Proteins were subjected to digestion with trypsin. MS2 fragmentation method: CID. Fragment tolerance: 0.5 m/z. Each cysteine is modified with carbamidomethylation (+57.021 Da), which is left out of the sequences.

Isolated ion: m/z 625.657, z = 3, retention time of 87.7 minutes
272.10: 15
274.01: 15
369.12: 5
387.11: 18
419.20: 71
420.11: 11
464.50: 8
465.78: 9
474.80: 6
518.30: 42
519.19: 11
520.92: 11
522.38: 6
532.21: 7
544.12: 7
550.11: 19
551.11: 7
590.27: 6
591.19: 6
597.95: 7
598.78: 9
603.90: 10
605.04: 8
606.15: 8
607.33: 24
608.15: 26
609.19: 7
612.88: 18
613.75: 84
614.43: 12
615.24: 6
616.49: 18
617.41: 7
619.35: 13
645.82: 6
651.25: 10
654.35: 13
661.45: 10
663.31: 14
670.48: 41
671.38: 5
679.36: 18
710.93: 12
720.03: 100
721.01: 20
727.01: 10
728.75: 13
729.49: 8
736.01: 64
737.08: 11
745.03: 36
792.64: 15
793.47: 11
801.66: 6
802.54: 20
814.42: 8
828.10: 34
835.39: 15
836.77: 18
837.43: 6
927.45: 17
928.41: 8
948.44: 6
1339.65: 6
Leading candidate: SDALYTYILDTTVFPR
P(correct): 0.99
Not ruled out: n/a
Calculated mass: 1873.9462 Da
Matched intensity: 67%
Cleavages seen: 12 of 15
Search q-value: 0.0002
Order not fixed by the main ion series: S1-D2, D10-T11, P15-R16
Fragment matches:
720.03,b13-H2O(2+)
419.20,y3
736.01,y12-H2O(2+)
518.30,y4
670.48,b12-H2O(2+)
745.03,y12(2+)
828.10,y14-H2O(2+)
802.54,b14(2+)
550.11,b5
387.11,b4
679.36,b12(2+)
612.88,y10(2+)
836.77,y14(2+)
927.45,b8
274.01,b3
835.39,y7
272.10,y2
663.31,y11(2+)
654.35,y11-H2O(2+)
619.35,y5
728.75,b13(2+)
520.92,b9(2+)
420.11,y3 13C
519.19,y4 13C
603.90,y10-H2O(2+)
651.25,b6
465.78,y8-H2O(2+)
814.42,b7
928.41,b8 13C
532.21,b5-H2O
551.11,b5 13C
474.80,y8(2+)
801.66,y13(2+)
1339.65,b12-H2O
948.44,y8
369.12,b4-H2O